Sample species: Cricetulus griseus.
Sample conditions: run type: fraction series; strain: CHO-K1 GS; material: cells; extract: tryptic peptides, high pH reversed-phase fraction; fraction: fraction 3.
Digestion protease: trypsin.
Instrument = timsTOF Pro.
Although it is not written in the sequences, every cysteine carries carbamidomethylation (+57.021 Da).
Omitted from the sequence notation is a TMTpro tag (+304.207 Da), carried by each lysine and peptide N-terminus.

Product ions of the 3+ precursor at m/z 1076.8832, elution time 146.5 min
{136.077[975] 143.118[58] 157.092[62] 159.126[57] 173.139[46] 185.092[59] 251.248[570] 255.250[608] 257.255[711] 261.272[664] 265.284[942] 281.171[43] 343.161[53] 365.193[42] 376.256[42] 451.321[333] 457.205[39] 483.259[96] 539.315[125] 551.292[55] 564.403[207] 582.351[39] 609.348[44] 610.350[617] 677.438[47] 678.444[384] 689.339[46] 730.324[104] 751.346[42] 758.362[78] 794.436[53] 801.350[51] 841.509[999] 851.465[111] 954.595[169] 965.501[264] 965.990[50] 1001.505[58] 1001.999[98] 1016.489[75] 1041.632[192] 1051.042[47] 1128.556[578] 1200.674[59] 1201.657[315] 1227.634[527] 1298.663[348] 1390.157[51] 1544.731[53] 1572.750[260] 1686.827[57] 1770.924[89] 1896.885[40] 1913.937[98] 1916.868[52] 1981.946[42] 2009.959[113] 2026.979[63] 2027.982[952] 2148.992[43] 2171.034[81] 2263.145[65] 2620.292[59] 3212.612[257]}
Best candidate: AYAPSGNYVACGGLDNICSIYNLK [0.99]
Modifications: only the fixed ones
Monoisotopic mass: 3227.6241 Da
Precursor mass error: +1.2 ppm
Explained intensity: 60%
Precursor neutral mass: 3227.628 Da
Order not fixed by the main ion series: P4-S5, L14-I17
Fragment ions:
  451.321 y1 +K
  564.403 y2 +L
  678.444 y3 +N
  841.509 y4 +Y
  954.595 y5 +I
  1041.632 y6 +S
  1201.657 y7 +C
  1770.924 y13
  965.990 y14++ +C
  1001.505 y15++ +A
  1051.042 y16++ +V
  376.256 b1 +A
  539.315 b2 +Y
  610.350 b3 +A
  794.436 b5 +PS
  851.465 b6 +G
  965.501 b7 +N
  1128.556 b8 +Y
  1227.634 b9 +V
  1298.663 b10 +A
  1572.750 b13 +CGG
  2027.982 b17
  1913.937 y14-NH3
  1896.885 b16-H2O
  2009.959 b17-H2O
  582.351 a3
  185.092 int PS
  343.161 int LDN
  136.077 immonium Y
  1001.999 y15++ isotope